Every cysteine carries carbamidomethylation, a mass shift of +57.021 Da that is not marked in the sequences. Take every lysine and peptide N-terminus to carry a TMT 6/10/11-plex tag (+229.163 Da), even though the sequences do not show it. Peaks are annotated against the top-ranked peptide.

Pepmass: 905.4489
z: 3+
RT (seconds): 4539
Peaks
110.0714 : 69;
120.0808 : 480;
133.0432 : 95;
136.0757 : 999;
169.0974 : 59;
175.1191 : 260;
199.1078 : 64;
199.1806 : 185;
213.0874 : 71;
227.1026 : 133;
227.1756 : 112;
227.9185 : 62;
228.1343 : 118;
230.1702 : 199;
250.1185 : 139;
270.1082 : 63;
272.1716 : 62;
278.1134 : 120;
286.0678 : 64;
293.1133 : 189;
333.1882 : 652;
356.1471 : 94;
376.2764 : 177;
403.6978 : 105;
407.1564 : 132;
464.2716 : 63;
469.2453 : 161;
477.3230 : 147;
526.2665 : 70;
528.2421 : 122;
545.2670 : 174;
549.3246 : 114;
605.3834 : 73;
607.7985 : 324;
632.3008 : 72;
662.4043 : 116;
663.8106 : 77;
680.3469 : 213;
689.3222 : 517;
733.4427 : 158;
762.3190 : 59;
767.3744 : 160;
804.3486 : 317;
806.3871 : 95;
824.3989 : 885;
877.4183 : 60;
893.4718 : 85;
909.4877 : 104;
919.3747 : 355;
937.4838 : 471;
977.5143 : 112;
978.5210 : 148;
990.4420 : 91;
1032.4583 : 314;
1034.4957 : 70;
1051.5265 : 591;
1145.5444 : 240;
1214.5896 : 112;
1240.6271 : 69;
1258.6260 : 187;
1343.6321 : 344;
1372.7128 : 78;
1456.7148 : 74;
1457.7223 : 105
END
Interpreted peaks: 175.1191 -> y1; 333.1882 -> y3; 545.2670 -> y5; 632.3008 -> y6; 689.3222 -> y7; 804.3486 -> y8; 919.3747 -> y9; 1032.4583 -> y10; 1145.5444 -> y11; 1258.6260 -> y12; 464.2716 -> b2; 680.3469 -> b4; 767.3744 -> b5; 824.3989 -> b6; 937.4838 -> b7; 1051.5265 -> b8; 1214.5896 -> b9; 1343.6321 -> b10; 1456.7148 -> b11; 528.2421 -> y5-NH3; 1240.6271 -> y12-H2O; 806.3871 -> b6-H2O; 1034.4957 -> b8-NH3; 909.4877 -> a7; 199.1806 -> int II-CO; 213.0874 -> int PD; 227.1756 -> int II; 228.1343 -> int IN; 250.1185 -> int NY-CO; 270.1082 -> int PDG; 278.1134 -> int NY; 293.1133 -> int YE; 407.1564 -> int NYE; 120.0808 -> immonium F; 136.0757 -> immonium Y; 230.1702 -> cleaved tag; 1457.7223 -> b11 iso1
Best hit: SFSESGINYEIIIIDDGSPDGTR, 0.99
Mods: only the fixed ones
Molecular formula: C115[13C]4H185N28[15N]O43
Precursor mass error: -1.4 ppm
Cleavages seen: 18 of 22
Organism: Homo sapiens
Precursor neutral mass: 2713.325 Da
Order not fixed by the main ion series: S1-F2, S3-E4, P19-D20, G21-T22

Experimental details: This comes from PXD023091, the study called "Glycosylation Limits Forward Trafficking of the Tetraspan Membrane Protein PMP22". This sample is of Homo sapiens origin. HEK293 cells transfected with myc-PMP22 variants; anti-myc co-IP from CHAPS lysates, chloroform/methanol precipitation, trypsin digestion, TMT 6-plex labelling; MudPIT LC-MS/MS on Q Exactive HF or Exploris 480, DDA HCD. Experimental condition: strain: HEK293; material: cell lysate; treatment: anti-myc co-immunoprecipitation (PMP22 bait); extract: anti-myc immunoprecipitate; method: TMT 6-plex, MudPIT LC-MS/MS. The protease here was trypsin. Precursors were fragmented using HCD.